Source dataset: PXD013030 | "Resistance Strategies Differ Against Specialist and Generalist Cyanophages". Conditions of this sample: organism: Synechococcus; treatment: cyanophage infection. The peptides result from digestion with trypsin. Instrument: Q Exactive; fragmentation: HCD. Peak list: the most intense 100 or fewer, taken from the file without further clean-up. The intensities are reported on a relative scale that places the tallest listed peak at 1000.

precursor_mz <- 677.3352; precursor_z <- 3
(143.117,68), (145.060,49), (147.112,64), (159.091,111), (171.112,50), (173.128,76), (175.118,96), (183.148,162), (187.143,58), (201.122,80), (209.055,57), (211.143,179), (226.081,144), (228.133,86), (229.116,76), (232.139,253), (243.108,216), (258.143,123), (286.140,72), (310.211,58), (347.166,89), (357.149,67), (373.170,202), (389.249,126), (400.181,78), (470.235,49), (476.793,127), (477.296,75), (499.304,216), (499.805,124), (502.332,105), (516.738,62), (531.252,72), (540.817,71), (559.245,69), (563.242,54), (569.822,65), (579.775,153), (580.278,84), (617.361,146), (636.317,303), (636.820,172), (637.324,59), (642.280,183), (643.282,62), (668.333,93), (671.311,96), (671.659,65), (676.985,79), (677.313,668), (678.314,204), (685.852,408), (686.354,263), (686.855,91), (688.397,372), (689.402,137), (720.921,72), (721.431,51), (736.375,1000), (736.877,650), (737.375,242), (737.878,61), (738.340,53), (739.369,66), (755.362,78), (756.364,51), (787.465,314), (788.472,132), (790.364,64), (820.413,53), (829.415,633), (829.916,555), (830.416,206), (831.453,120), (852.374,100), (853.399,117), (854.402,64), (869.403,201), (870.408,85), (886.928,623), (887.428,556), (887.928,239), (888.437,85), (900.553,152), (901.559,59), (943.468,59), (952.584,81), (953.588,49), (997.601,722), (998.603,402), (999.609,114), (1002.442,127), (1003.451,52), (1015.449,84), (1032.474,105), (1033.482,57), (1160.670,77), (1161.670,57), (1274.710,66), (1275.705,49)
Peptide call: SGLDWTVIRPGGLSEDDGR
ID confidence: near certain, 99%
Close rivals: none
Modifications: none
Chemical formula: C86H136N26O31
Share of listed intensity explained: 53%
Bonds covered: 11 of 18
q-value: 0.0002
Precursor neutral mass: 2028.984 Da
Fragment annotation:
175.118,y1
232.139,y2
347.166,y3
1002.442,y10
579.775,y11^2
636.317,y12^2
685.852,y13^2
736.375,y14^2
829.415,y15^2
886.928,y16^2
943.468,y17^2
145.060,b2
258.143,b3
373.170,b4
559.245,b5
820.413,y15-18^2
642.280,b6-18
531.252,a5
671.659,precursor-17^3
143.117,GL-28 internal
171.112,GL internal
173.128,TV-28 internal
201.122,TV internal
228.133,GGL internal
229.116,LD internal
286.140,GLD internal
159.091,imm(W)
580.278,y11^2 isotope
636.820,y12^2 isotope
637.324,y12^2 2nd isotope
643.282,b6-18 isotope
686.354,y13^2 isotope
686.855,y13^2 2nd isotope
736.877,y14^2 isotope
737.375,y14^2 2nd isotope
737.878,y14^2 3rd isotope
829.916,y15^2 isotope
830.416,y15^2 2nd isotope
887.428,y16^2 isotope
887.928,y16^2 2nd isotope
888.437,y16^2 3rd isotope
1003.451,y10 isotope